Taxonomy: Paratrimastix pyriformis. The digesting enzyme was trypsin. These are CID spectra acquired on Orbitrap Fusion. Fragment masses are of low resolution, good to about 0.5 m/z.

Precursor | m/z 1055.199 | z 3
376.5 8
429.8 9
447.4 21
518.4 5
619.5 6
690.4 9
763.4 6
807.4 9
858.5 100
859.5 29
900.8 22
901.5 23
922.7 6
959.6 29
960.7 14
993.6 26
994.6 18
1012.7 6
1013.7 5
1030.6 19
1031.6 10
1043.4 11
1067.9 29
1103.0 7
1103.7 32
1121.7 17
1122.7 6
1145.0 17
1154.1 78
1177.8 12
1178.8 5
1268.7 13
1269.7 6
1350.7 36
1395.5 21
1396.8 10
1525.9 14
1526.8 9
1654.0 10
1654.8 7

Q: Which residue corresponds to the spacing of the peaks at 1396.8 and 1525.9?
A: Peak-to-peak difference 129.1; matches glutamate (E), residue mass 129.0.

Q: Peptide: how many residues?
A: 24 residues in total.

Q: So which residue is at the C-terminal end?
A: Lysine (K)

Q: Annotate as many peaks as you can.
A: 376.5 (y1) | 429.8 (y7(2+)) | 447.4 (y2) | 518.4 (y3) | 619.5 (y4) | 690.4 (y5) | 807.4 (b4) | 858.5 (y7) | 859.5 (y7 isotope) | 922.7 (b5) | 959.6 (y8) | 960.7 (y8 isotope) | 993.6 (b6) | 994.6 (b6 isotope) | 1012.7 (y9-H2O) | 1030.6 (y9) | 1031.6 (y9 isotope) | 1067.9 (b15(2+)) | 1103.0 (b16(2+)) | 1121.7 (b7 or y19(2+)) | 1177.8 (y10) | 1178.8 (y10 isotope) | 1268.7 (b8) | 1269.7 (b8 isotope) | 1396.8 (b9) | 1525.9 (b10) | 1526.8 (b10 isotope) | 1654.0 (b11) | 1654.8 (b11 isotope)

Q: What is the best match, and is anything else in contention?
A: {"(tmt)-YWDLDAQFQEQFGEFATPAATAAK(tmt)": 0.99}

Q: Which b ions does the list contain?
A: b4, b5, b6, b8, b9, b10, b11, b15 and b16.